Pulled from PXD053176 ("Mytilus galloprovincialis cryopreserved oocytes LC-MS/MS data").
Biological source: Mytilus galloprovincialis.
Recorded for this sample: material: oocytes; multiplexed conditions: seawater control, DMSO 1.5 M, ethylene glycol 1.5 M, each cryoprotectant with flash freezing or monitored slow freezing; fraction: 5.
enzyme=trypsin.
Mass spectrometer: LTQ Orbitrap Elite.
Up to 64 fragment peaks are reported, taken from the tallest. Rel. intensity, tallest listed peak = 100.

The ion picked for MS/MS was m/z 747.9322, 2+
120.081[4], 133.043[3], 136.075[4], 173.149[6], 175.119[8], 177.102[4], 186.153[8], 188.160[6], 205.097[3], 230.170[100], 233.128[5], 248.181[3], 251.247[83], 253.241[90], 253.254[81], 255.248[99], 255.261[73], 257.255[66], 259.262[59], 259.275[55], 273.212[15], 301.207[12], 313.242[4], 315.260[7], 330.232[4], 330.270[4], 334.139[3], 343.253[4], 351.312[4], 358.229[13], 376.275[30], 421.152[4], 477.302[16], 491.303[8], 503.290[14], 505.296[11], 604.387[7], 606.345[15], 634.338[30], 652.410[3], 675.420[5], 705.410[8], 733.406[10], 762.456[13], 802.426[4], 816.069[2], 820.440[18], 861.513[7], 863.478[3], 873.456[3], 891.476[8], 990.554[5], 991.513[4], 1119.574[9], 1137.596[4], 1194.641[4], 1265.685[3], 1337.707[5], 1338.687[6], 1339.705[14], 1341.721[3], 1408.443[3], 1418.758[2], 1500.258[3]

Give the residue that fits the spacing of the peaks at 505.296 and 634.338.
A residue mass of 129.043, that of glutamate (E), matches the observed gap of 129.042.

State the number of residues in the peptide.
It has 10 residues.

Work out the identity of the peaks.
376.275 -> y1+, 491.303 -> y2+, 604.387 -> y3+, 675.420 -> y4+, 762.456 -> y5+, 861.513 -> y6+, 301.207 -> b1+, 358.229 -> b2+, 505.296 -> b3+, 634.338 -> b4+, 733.406 -> b5+, 820.440 -> b6+, 891.476 -> b7+, 802.426 -> b6-H2O+, 873.456 -> b7-H2O+, 273.212 -> a1+, 330.232 -> a2+, 477.302 -> a3+, 606.345 -> a4+, 705.410 -> a5+, 863.478 -> a7+, 334.139 -> internal GFE, 120.081 -> F immonium, 230.170 -> cleaved tag

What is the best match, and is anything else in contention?
[TMT6plex]-AGFEVSALDK[TMT6plex]
Probability correct: 99%

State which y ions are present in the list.
y1, y2, y3, y4, y5 and y6.